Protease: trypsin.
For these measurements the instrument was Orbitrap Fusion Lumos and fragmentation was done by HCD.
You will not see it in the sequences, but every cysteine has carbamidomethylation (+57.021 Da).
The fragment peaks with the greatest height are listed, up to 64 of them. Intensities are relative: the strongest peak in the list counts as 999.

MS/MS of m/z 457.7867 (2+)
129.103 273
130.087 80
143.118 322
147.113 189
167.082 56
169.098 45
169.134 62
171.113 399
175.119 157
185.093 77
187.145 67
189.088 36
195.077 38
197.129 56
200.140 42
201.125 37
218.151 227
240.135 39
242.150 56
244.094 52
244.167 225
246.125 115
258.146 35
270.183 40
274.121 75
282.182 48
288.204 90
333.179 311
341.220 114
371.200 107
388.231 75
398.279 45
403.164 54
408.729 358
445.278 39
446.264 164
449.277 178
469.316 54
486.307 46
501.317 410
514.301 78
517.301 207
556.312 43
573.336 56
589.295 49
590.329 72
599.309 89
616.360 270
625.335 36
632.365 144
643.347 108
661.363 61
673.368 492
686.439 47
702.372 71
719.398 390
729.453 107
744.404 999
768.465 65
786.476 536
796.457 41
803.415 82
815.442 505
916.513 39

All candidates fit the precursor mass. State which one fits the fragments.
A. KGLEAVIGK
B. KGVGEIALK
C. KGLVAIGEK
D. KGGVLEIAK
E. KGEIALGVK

Answer: C, KGLVAIGEK.

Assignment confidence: secure, 99%
Marked peaks: 786.476 y8, 333.179 y3, 129.103 y1-H2O, 517.301 y5, 147.113 y1, 449.277 prec-NH3++, 446.264 y4, 341.220 GLVA internal, 729.453 y7, 130.087 y1-NH3, 768.465 b8, 469.316 b5, 282.182 b3-NH3, 169.098 b2-NH3, 398.279 b4, 270.183 GLV internal, 258.146 y2-H2O
Looks chimeric with: VAAGDINVR (2+), giving 171.113 b2, 175.119 y1, 242.150 b3, 388.231 y3, 501.317 y4, 673.368 y6, 744.404 y7, 815.442 y8